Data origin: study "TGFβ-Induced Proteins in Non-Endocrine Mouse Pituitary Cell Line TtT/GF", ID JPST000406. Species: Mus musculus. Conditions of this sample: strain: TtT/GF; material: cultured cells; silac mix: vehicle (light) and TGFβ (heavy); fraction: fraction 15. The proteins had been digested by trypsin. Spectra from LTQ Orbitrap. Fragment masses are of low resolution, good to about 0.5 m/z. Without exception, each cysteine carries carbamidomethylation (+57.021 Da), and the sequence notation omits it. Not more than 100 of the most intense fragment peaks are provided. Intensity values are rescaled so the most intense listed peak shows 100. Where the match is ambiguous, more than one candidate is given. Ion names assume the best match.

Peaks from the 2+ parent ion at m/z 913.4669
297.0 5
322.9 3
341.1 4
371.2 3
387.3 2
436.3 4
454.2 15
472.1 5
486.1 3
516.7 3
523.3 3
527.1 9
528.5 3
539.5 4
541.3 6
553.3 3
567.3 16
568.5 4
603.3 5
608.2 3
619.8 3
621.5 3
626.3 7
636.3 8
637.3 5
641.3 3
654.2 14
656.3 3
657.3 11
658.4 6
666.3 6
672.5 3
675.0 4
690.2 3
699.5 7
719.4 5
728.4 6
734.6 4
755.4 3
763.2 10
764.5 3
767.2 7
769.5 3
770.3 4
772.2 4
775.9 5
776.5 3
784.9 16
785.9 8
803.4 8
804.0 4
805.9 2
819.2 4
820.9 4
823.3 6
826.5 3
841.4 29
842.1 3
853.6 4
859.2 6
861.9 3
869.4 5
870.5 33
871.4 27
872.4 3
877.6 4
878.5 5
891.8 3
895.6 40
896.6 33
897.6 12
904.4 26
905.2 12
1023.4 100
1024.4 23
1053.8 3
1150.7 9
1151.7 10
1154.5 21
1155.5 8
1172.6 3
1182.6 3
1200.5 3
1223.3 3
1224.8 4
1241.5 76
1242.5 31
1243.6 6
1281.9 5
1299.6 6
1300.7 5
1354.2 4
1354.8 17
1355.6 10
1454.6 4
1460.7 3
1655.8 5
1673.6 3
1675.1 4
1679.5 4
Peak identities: y4+ (527.1) | y5+ +V (626.3) | y6+ +H (763.2) | y8+ +PY (1023.4) | y9+ +M (1154.5) | y10+ +S (1241.5) | y11+ +I (1354.8) | y13++ +TL (784.9) | b4+ (472.1) | b7+ +ISM (803.4) | b10+ +PYH (1200.5) | b11+ +V (1299.6) | b14+ +CTL (1673.6) | y5-H2O+ (608.2) | b3-H2O+ (341.1) | b4-H2O+ (454.2) | b5-H2O+ (567.3) | b6-H2O+ (654.2) | b10-H2O+ (1182.6) | b14-H2O+ (1655.8) | p-H2O++ (904.4) | p-NH3++ (905.2) | b5-H2O+ isotope (568.5) | y8+ isotope (1024.4) | y9+ isotope (1155.5) | y10+ isotope (1242.5) | b11+ isotope (1300.7) | y11+ isotope (1355.6)
Candidate: EQTLISMPYHVCTLK[Label:13C(6)]
ID confidence: confident
Formula: C74[13C]6H130N20O24S2 | Theoretical neutral mass: 1824.9210 Da | Intensity explained: 50% | Bonds covered: 9 of 14 | Protein's organism: Mus musculus | Measured neutral mass: 1824.919 Da | Stretches of unproven order: E1-Q2, T3-L4, P8-Y9, C12-L14